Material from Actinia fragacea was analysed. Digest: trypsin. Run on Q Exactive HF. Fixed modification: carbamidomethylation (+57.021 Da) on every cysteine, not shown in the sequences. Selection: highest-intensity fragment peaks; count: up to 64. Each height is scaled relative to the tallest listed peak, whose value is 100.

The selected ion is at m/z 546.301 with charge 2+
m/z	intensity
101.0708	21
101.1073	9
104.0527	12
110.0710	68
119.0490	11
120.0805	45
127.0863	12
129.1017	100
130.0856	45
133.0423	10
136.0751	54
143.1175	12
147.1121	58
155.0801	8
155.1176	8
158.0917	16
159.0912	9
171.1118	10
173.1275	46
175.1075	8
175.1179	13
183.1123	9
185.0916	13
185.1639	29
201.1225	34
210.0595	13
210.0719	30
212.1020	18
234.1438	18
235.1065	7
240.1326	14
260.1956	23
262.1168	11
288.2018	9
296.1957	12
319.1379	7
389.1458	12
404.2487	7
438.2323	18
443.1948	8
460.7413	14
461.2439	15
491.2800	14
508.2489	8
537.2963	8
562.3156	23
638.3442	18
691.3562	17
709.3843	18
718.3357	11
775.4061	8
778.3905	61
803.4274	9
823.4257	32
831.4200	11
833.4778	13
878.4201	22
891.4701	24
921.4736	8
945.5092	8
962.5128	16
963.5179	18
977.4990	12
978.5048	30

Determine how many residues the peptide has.
Length: 11 residues.

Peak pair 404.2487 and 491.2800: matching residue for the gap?
The separation is 87.0313, consistent with serine (S) at residue mass 87.0320.

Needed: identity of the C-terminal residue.
That is lysine (K).

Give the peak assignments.
y(1) +K	147.11
y(2) +L	260.20
y(4) +SG	404.25
y(5) +S	491.28
y(6) +A	562.32
y(7) +E	691.36
y(8) +S	778.39
y(9) +L	891.47
y(10) +S	978.50
b(2) +LS	201.12
y(1)-18	129.10
y(1)-17	130.09
b(2)-18	183.11
b(3)-18	296.20
a(2)	173.13
parent-18^2	537.30
K immonium	101.11

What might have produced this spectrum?
1. LSLSEASSGLK [0.99]

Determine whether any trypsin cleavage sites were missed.
No missed cleavages.